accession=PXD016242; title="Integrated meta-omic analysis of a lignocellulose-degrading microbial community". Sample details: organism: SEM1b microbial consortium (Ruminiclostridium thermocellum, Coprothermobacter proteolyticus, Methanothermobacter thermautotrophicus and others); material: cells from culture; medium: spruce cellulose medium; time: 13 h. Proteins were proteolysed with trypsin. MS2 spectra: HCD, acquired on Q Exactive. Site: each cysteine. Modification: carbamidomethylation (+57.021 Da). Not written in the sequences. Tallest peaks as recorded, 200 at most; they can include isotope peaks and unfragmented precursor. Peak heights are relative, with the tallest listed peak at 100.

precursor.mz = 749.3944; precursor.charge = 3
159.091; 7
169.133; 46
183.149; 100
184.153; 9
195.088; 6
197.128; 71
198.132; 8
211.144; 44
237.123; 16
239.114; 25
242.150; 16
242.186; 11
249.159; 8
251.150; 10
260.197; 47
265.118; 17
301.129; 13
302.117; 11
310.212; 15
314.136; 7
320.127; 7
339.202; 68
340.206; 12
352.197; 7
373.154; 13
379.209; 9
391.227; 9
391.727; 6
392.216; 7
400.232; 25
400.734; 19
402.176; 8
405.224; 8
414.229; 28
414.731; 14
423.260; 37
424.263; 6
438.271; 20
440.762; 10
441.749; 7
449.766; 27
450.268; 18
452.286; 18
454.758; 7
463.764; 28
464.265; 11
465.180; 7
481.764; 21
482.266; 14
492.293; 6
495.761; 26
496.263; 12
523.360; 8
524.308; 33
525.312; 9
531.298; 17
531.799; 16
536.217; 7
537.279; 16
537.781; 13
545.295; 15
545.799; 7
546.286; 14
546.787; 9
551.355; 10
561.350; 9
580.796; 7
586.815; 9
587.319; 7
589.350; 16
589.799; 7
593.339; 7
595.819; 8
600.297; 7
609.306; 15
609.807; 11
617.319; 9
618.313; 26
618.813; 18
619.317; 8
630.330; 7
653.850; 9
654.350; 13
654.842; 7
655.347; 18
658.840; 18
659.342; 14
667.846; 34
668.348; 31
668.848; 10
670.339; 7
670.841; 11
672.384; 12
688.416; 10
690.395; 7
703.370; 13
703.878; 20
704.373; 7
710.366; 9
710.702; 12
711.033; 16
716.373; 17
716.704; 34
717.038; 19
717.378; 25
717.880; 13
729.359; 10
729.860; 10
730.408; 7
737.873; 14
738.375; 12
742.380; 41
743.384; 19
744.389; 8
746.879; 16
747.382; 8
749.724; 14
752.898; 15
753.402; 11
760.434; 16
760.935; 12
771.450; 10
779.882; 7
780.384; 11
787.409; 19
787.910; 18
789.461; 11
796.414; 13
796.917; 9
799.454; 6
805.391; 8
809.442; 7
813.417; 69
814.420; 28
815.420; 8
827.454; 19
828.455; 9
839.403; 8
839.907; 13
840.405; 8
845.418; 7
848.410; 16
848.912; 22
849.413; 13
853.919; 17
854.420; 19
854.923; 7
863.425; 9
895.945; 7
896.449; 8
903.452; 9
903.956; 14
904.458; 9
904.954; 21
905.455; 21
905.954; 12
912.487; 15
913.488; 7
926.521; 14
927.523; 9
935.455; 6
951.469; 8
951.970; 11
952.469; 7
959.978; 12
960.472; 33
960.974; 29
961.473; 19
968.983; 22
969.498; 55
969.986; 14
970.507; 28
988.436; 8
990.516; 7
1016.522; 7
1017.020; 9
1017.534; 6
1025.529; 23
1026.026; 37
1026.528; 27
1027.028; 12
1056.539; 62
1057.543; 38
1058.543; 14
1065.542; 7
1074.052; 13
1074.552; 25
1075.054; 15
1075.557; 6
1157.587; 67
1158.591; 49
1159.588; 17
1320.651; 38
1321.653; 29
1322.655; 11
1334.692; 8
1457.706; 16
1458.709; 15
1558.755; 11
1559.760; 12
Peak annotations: 169.133 [a2] | 183.149 [internal PI-CO] | 184.153 [internal PI-CO isotope] | 197.128 [b2] | 198.132 [b2 isotope] | 211.144 [internal PI] | 237.123 [internal YT-CO] | 239.114 [internal HT] | 242.150 [internal IQ] | 242.186 [y2-H2O] | 251.150 [internal LH] | 260.197 [y2] | 265.118 [internal YT] | 301.129 [internal HY] | 302.117 [internal SMT-H2O] | 310.212 [b3] | 320.127 [internal SMT] | 339.202 [internal PIQ] | 340.206 [internal PIQ isotope] | 352.197 [internal LHT] | 379.209 [internal QLH] | 402.176 [internal THY] | 423.260 [y3] | 424.263 [y3 isotope] | 438.271 [b4] | 452.286 [internal PIQL] | 454.758 [b8-H2O^2+] | 463.764 [b8^2+] | 464.265 [b8^2+ isotope] | 492.293 [internal IQLH] | 523.360 [a5] | 524.308 [y4] | 525.312 [y4 isotope] | 545.295 [b9^2+] | 545.799 [b9^2+ isotope] | 551.355 [b5] | 586.815 [b10-H2O^2+] | 587.319 [b10-H2O^2+ isotope] | 589.350 [internal PIQLH] | 595.819 [b10^2+] | 630.330 [b11-H2O^2+] | 655.347 [y5] | 658.840 [b12-H2O^2+] | 659.342 [b12-H2O^2+ isotope] | 667.846 [b12^2+] | 668.348 [b12^2+ isotope] | 668.848 [b12^2+ 2nd isotope] | 688.416 [b6] | 690.395 [internal PIQLHT] | 716.373 [y19^3+] | 716.704 [y19^3+ isotope] | 717.038 [y19^3+ 2nd isotope] | 717.378 [y19^3+ 3rd isotope] | 729.359 [y13^2+] | 729.860 [y13^2+ isotope] | 742.380 [y6] | 743.384 [y6 isotope] | 744.389 [y6 2nd isotope] | 752.898 [b14^2+] | 753.402 [b14^2+ isotope] | 771.450 [b7-H2O] | 779.882 [y14^2+] | 780.384 [y14^2+ isotope] | 787.409 [b15-H2O^2+] | 787.910 [b15-H2O^2+ isotope] | 789.461 [b7] | 796.414 [b15^2+] | 796.917 [b15^2+ isotope] | 813.417 [y7] | 814.420 [y7 isotope] | 815.420 [y7 2nd isotope] | 839.403 [y15-H2O^2+] | 839.907 [y15-H2O^2+ isotope] | 840.405 [y15-H2O^2+ 2nd isotope] | 848.410 [y15^2+] | 848.912 [y15^2+ isotope] | 849.413 [y15^2+ 2nd isotope] | 895.945 [y16-H2O^2+] | 896.449 [y16-H2O^2+ isotope] | 903.452 [b17-H2O^2+] | 903.956 [b17-H2O^2+ isotope] | 904.458 [b17-H2O^2+ 2nd isotope] | 904.954 [y16^2+] | 905.455 [y16^2+ isotope] | 905.954 [y16^2+ 2nd isotope] | 912.487 [y8] | 913.488 [y8 isotope] | 926.521 [b8] | 927.523 [b8 isotope] | 959.978 [y17-H2O^2+] | 960.472 [y17-NH3^2+] | 960.974 [y17-NH3^2+ isotope] | 961.473 [y17-NH3^2+ 2nd isotope] | 968.983 [y17^2+] | 969.498 [y9] | 970.507 [y9 isotope] | 1016.522 [y18-H2O^2+] | 1017.020 [y18-H2O^2+ isotope] | 1025.529 [y18^2+] | 1026.026 [y18^2+ isotope] | 1026.528 [y18^2+ 2nd isotope] | 1027.028 [y18^2+ 3rd isotope] | 1056.539 [y10] | 1057.543 [y10 isotope] | 1058.543 [y10 2nd isotope] | 1065.542 [y19-NH3^2+] | 1074.052 [y19^2+] | 1074.552 [y19^2+ isotope] | 1075.054 [y19^2+ 2nd isotope] | 1075.557 [y19^2+ 3rd isotope] | 1157.587 [y11] | 1158.591 [y11 isotope] | 1159.588 [y11 2nd isotope] | 1320.651 [y12] | 1321.653 [y12 isotope] | 1322.655 [y12 2nd isotope] | 1334.692 [b12] | 1457.706 [y13] | 1458.709 [y13 isotope] | 1558.755 [y14] | 1559.760 [y14 isotope]
Candidate: VPIQLHTHYTSGVASMTYLK (confident)
Modified residues: none
Elemental formula: C102H160N26O29S
Precursor mass error: +2.2 ppm
Share of listed intensity explained: 72%
Bonds covered: 18 of 19